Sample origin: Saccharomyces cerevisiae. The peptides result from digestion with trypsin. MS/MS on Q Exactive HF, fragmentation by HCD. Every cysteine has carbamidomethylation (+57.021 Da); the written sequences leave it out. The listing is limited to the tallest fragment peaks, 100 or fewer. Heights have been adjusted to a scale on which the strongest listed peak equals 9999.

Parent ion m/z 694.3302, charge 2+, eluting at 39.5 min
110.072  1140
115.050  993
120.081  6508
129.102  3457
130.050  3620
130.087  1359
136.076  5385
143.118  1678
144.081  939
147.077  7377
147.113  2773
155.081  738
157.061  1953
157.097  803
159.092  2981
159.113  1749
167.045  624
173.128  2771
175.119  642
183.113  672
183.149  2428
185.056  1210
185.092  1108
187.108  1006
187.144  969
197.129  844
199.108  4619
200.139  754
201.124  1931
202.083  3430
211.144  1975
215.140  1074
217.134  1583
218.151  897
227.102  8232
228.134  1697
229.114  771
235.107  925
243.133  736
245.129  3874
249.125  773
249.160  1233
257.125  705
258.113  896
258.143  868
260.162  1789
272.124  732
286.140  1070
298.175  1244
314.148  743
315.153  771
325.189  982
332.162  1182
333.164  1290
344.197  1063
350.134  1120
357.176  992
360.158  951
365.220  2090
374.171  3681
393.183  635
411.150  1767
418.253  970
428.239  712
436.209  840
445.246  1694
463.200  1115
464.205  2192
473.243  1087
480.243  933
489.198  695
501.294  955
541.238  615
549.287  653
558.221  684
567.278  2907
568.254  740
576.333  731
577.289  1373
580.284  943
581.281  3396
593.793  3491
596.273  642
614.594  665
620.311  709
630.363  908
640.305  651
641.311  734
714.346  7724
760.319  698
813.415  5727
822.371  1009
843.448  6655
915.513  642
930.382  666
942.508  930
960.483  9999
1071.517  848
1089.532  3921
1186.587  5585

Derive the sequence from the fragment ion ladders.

Precursor m/z 694.3302, charge 2+, neutral mass 1386.646 Da.

From a start of water plus a proton (19.018), the y ions read from the C-terminal end:
y1 147.113: +128.095 = K
y2 218.151: +71.038 = A
y3 365.220: +147.069 = F
y4 480.243: +115.023 = D
y5 567.278: +87.035 = S
y6 714.346: +147.068 = F
y7 813.415: +99.069 = V
y8 960.483: +147.068 = F
y9 1089.532: +129.049 = E
y10 1186.587: +97.055 = P
Last y -> MH+ (whole peptide): 201.07 = possibly N + S

So far the sequence reads [201.07]PEFVFSDFAK, with masses in place of the unread parts.

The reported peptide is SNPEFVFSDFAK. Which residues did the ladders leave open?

Gap 201.07 -> SN (201.075)
Total: 1386.646 Da calculated, 1386.646 Da from the precursor.

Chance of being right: 99%
Peak assignments:
imm. F	120.081
y1-H2O	129.102
y1-NH3	130.087
y1	147.113
b2-NH3	185.056
y2-H2O	200.139
y2-NH3	201.124
b2	202.083
y2	218.151
internal-FSD	350.134
y3	365.220
internal-PEF	374.171
b4-NH3	411.150
internal-PEFV	473.243
y4	480.243
b5-NH3	558.221
y5	567.278
y10++	593.793
internal-PEFVF	620.311
y6	714.346
y7	813.415
y8	960.483
y9-H2O	1071.517
y9	1089.532
y10	1186.587